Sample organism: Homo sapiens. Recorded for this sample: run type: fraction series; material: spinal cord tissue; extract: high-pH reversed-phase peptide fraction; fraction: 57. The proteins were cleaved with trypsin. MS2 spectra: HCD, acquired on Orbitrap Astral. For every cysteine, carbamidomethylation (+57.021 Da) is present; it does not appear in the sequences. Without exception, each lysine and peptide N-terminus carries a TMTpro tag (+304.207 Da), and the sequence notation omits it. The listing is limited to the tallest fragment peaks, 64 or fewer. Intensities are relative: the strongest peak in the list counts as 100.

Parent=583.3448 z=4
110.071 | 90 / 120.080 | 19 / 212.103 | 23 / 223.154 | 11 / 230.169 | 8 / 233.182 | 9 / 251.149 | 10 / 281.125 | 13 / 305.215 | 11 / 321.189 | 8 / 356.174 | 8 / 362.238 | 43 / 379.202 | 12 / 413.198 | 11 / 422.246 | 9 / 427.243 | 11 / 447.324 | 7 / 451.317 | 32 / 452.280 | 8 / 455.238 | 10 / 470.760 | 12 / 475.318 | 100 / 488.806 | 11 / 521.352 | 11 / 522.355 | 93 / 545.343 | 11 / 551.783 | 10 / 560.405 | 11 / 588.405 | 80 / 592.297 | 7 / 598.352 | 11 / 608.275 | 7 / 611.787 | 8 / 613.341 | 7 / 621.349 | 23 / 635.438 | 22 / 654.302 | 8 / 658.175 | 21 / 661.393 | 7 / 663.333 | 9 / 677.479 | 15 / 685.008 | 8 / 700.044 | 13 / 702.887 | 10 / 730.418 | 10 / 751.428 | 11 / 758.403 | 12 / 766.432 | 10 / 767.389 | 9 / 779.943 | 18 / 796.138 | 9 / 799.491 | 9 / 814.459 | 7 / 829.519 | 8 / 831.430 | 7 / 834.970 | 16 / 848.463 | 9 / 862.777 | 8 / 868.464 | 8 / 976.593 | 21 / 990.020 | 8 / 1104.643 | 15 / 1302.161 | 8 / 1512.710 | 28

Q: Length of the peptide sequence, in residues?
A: A total of 16 residues.

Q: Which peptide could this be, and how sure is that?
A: {"GIIPNSFAHIFGHIAK": "99%"}

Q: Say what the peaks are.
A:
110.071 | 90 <imm H> / 120.080 | 19 <imm F> / 212.103 | 23 <internal PN> / 223.154 | 11 <internal HI-CO> / 230.169 | 8 <?> / 233.182 | 9 <?> / 251.149 | 10 <internal HI> / 281.125 | 13 <?> / 305.215 | 11 <cleaved tag> / 321.189 | 8 <?> / 356.174 | 8 <?> / 362.238 | 43 <b1> / 379.202 | 12 <?> / 413.198 | 11 <?> / 422.246 | 9 <?> / 427.243 | 11 <?> / 447.324 | 7 <a2> / 451.317 | 32 <y1> / 452.280 | 8 <?> / 455.238 | 10 <internal HIFG> / 470.760 | 12 <?> / 475.318 | 100 <b2> / 488.806 | 11 <y6^2+> / 521.352 | 11 <?> / 522.355 | 93 <y2> / 545.343 | 11 <y7^2+> / 551.783 | 10 <?> / 560.405 | 11 <a3> / 588.405 | 80 <b3> / 592.297 | 7 <?> / 598.352 | 11 <?> / 608.275 | 7 <?> / 611.787 | 8 <?> / 613.341 | 7 <?> / 621.349 | 23 <b9^2+> / 635.438 | 22 <y3> / 654.302 | 8 <?> / 658.175 | 21 <?> / 661.393 | 7 <?> / 663.333 | 9 <?> / 677.479 | 15 <?> / 685.008 | 8 <?> / 700.044 | 13 <?> / 702.887 | 10 <?> / 730.418 | 10 <?> / 751.428 | 11 <b11^2+> / 758.403 | 12 <?> / 766.432 | 10 <y11^2+> / 767.389 | 9 <?> / 779.943 | 18 <b12^2+> / 796.138 | 9 <?> / 799.491 | 9 <b5> / 814.459 | 7 <y12-H2O^2+> / 829.519 | 8 <y5> / 831.430 | 7 <?> / 834.970 | 16 <?> / 848.463 | 9 <b13^2+> / 862.777 | 8 <?> / 868.464 | 8 <?> / 976.593 | 21 <y6> / 990.020 | 8 <?> / 1104.643 | 15 <b8> / 1302.161 | 8 <?> / 1512.710 | 28 <?>